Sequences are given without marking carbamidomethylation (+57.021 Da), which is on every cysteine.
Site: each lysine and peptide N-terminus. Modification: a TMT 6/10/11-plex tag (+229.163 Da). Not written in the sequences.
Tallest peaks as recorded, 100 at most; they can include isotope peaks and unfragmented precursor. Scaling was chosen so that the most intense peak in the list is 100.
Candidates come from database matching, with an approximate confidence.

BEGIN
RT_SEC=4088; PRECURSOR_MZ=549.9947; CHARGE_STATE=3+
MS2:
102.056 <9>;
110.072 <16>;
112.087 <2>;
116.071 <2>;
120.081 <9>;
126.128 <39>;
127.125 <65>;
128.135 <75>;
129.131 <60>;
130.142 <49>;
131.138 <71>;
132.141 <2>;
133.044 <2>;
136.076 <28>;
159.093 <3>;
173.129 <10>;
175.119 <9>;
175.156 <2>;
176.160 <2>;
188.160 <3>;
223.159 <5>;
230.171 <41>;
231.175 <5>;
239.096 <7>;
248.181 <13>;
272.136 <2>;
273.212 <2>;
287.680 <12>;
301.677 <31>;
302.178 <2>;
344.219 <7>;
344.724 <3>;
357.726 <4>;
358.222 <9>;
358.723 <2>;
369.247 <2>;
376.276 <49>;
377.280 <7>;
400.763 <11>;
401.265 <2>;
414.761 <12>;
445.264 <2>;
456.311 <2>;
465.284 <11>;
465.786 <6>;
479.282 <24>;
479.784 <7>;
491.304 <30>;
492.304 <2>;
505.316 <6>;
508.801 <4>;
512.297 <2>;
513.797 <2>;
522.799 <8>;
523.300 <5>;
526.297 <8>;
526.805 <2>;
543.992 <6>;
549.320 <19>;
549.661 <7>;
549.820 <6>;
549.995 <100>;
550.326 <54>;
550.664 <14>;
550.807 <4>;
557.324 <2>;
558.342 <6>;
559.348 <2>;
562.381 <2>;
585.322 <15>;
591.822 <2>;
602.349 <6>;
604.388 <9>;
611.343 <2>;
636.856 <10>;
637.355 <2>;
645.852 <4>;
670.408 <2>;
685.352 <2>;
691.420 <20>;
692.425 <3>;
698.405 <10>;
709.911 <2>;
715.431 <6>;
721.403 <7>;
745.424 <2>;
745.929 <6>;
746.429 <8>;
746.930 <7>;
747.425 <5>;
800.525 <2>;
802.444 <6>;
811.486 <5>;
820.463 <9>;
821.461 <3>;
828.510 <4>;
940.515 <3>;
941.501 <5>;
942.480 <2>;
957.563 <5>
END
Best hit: RSELLESLDK
Probability: 99%
Not ruled out: none close
PTMs: only the fixed ones | Elemental formula: C66[13C]8H128N16[15N]2O23 | Precursor error: +0.8 ppm | Intensity explained: 74% | From protein: Pregnancy zone protein-like (PZP, A0ABI7YCX2) | Protein's organism: Felis catus | Stretches of unproven order: R1-E3
Marked peaks: 102.056 (immonium E); 112.087 (immonium R-NH3); 126.128 (reporter ion); 127.125 (reporter ion); 128.135 (reporter ion); 129.131 (reporter ion); 130.142 (reporter ion); 131.138 (reporter ion); 132.141 (reporter ion isotope); 230.171 (intact tag); 231.175 (intact tag isotope); 301.677 (b3++); 302.178 (b3++ isotope); 358.222 (b4++); 358.723 (b4++ isotope); 376.276 (y1); 377.280 (y1 isotope); 414.761 (b5++); 479.282 (b6++); 479.784 (b6++ isotope); 491.304 (y2); 492.304 (y2 isotope); 513.797 (b7-H2O++); 522.799 (b7++); 523.300 (b7++ isotope); 543.992 (parent-H2O+++); 549.995 (parent+++); 550.326 (parent+++ isotope); 550.664 (parent+++ 2nd isotope); 585.322 (b3-NH3); 602.349 (b3); 604.388 (y3); 636.856 (b9++); 637.355 (b9++ isotope); 691.420 (y4); 692.425 (y4 isotope); 698.405 (b4-NH3); 715.431 (b4); 800.525 (a5); 811.486 (b5-NH3); 820.463 (y5); 821.461 (y5 isotope); 828.510 (b5); 957.563 (b6)

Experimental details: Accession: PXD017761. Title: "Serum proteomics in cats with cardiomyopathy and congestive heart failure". The biological material was derived from Felis catus. Sample details: material: serum. Proteolysis was carried out with trypsin. Instrument = Q Exactive.